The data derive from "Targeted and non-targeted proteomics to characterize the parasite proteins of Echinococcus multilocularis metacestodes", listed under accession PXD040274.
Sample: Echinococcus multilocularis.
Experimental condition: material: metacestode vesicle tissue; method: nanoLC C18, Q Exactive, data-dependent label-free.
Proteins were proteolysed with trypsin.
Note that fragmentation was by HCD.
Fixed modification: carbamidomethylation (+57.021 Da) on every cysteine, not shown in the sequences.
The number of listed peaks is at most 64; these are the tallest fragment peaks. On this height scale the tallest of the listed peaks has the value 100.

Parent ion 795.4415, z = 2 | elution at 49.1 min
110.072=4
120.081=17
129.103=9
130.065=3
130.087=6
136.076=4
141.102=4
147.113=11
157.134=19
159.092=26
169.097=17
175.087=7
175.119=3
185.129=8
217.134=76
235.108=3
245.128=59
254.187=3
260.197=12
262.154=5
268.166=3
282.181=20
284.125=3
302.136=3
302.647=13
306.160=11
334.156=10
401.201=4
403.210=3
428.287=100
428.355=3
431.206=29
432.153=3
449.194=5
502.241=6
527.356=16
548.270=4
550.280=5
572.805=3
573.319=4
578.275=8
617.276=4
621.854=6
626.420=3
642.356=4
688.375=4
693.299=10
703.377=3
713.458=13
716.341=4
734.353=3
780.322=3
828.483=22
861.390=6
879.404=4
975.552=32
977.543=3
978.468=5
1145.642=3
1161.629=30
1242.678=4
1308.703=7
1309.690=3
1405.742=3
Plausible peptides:
1) ALPFWFDSVVPAIK (confidence 99%)
Modified residues: none | Chemical formula: C80H116N16O18 | Calculated monoisotopic mass: 1588.8654 Da | Bonds covered: 11 of 13 | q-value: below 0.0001 | Protein match: phosphoglycerate mutase (2,3-diphosphoglycerate-dependent) (EmuJ_000799500, A0A068YDW9) | Residues: 162-175 | Protein's organism: Echinococcus multilocularis | Observed mass: 1588.868 Da | Stretches of unproven order: A1-L2, P11-A12
Interpreted peaks: 120.081 imm(F); 129.103 y1-H2O; 130.087 y1-NH3; 141.102 int(PA-CO); 147.113 y1; 157.134 a2; 159.092 imm(W); 169.097 int(PA); 185.129 b2; 217.134 int(PF-CO); 245.128 int(PF); 254.187 a3; 260.197 y2; 268.166 int(VPA); 282.181 b3; 284.125 int(DSV-H2O); 302.136 int(DSV); 306.160 int(FW-CO); 334.156 int(FW); 401.201 int(DSVV); 428.287 y4; 431.206 int(PFW); 527.356 y5; 572.805 y10-NH3++; 578.275 int(PFWF); 626.420 y6; 693.299 int(PFWFD); 703.377 y12++; 713.458 y7; 828.483 y8; 975.552 y9; 1161.629 y10; 1308.703 y11; 1405.742 y12